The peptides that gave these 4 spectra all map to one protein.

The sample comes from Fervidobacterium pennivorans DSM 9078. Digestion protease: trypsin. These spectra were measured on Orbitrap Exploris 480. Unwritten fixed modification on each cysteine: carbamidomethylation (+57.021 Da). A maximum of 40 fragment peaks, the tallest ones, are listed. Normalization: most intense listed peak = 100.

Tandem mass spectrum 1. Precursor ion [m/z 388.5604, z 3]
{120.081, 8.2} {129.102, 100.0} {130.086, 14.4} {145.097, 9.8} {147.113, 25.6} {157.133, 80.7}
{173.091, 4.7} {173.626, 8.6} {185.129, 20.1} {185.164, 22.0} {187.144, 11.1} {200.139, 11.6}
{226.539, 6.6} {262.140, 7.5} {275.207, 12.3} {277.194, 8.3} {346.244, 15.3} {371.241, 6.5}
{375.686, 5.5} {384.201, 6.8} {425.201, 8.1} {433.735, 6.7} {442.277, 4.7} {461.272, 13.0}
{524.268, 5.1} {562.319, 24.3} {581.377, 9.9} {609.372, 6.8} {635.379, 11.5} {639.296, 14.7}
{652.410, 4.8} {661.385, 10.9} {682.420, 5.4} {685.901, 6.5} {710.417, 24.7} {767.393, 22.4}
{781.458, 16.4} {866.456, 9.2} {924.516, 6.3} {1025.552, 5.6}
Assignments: 129.102: y1-H2O, 130.086: y1-NH3, 147.113: y1, 157.133: a2, 185.129: b2, 262.140: y2, 375.686: y6-NH3^2+, 384.201: y6^2+, 425.201: y3, 433.735: y7^2+, 524.268: y4, 639.296: y5, 767.393: y6, 866.456: y7
Proposed peptide: AIIVKDVYDK - firm, 99%

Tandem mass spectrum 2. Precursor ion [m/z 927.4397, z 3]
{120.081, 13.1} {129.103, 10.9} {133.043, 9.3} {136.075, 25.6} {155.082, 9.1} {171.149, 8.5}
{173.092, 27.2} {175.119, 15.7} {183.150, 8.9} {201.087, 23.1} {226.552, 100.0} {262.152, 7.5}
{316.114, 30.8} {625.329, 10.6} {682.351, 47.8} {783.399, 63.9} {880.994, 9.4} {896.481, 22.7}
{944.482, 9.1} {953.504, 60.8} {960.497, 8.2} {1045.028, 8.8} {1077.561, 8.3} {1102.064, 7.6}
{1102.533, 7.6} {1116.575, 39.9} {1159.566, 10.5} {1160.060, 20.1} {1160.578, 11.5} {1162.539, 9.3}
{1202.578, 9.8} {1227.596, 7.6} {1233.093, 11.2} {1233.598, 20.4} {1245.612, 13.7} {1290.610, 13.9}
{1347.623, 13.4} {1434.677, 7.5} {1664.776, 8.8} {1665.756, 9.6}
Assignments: 120.081: immonium F, 136.075: immonium Y, 173.092: a2, 175.119: y1, 201.087: b2, 262.152: y2, 316.114: b3, 625.329: y5, 682.351: y6, 783.399: y7, 896.481: y8, 944.482: y17^2+, 953.504: y9, 1102.064: y20^2+, 1116.575: y10, 1159.566: y21^2+, 1160.060: y21^2+ M+1, 1162.539: b10, 1227.596: y11-H2O, 1233.093: y22^2+, 1233.598: y22^2+ M+1, 1245.612: y11, 1290.610: y23^2+, 1347.623: b12
Proposed peptide: AEDFDDSLRIANSTEYGLTGSLYSR - firm, 99%

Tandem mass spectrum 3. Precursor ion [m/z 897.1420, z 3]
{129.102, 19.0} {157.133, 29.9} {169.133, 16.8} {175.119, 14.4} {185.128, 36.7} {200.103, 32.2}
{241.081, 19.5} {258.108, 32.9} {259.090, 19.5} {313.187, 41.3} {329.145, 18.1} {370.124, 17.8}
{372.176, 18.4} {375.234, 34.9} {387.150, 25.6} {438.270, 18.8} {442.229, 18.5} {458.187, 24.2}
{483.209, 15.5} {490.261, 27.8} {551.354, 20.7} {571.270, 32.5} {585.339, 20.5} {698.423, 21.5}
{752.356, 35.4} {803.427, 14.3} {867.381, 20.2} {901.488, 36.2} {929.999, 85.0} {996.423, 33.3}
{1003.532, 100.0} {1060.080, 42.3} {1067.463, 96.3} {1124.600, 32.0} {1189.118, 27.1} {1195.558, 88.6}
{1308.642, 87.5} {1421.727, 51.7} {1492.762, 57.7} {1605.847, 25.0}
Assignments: 157.133: a2, 175.119: y1, 185.128: b2, 200.103: AQ internal, 241.081: EE-H2O internal, 258.108: QE internal, 259.090: EE internal, 313.187: b3, 329.145: AQE internal, 372.176: EEI internal, 375.234: y3, 387.150: QEE internal, 442.229: b4, 458.187: AQEE internal, 490.261: y4, 571.270: b5, 752.356: y6, 803.427: y14^2+, 867.381: y7, 901.488: y16^2+, 929.999: y17^2+, 996.423: y8, 1003.532: y18^2+, 1060.080: y19^2+, 1067.463: y9, 1124.600: y20^2+, 1189.118: y21^2+, 1195.558: y10, 1308.642: y11, 1421.727: y12, 1492.762: y13, 1605.847: y14
Proposed peptide: IAQEEIFGPVLAIIKAEDFDDSLR - firm, 99%

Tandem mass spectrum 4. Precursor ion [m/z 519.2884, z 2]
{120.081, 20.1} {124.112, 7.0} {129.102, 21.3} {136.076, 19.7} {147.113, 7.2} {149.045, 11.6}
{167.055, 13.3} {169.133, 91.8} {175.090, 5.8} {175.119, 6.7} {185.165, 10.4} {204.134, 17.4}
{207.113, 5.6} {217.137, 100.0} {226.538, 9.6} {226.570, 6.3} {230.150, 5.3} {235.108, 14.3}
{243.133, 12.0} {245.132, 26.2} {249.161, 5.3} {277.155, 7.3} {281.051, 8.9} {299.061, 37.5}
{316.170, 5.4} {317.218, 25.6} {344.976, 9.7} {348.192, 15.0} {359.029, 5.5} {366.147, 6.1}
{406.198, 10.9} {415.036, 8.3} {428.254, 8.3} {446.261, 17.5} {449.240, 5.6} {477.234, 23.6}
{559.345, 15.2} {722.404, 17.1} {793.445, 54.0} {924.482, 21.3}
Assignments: 129.102: y1-H2O, 136.076: immonium Y, 147.113: y1, 204.134: y2, 207.113: AY-CO internal, 217.137: a2, 235.108: AY internal, 243.133: IE internal, 245.132: b2, 249.161: YI-CO internal, 277.155: YI internal, 316.170: b3, 317.218: y3, 348.192: AYI internal, 366.147: MAY internal, 406.198: YIE internal, 428.254: y4-H2O, 446.261: y4, 477.234: AYIE internal, 559.345: y5, 722.404: y6, 793.445: y7, 924.482: y8
Proposed peptide: IMAYIEIGK - firm, 99%

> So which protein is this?
L-glutamate gamma-semialdehyde dehydrogenase (Ferpe_1995, H9UEV0).

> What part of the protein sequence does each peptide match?
AIIVKDVYDK (334-343), IMAYIEIGK (379-387), IAQEEIFGPVLAIIKAEDFDDSLR (421-444), AEDFDDSLRIANSTEYGLTGSLYSR (436-460).

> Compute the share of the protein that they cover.
Coverage by residue: 59 of 524 (11%).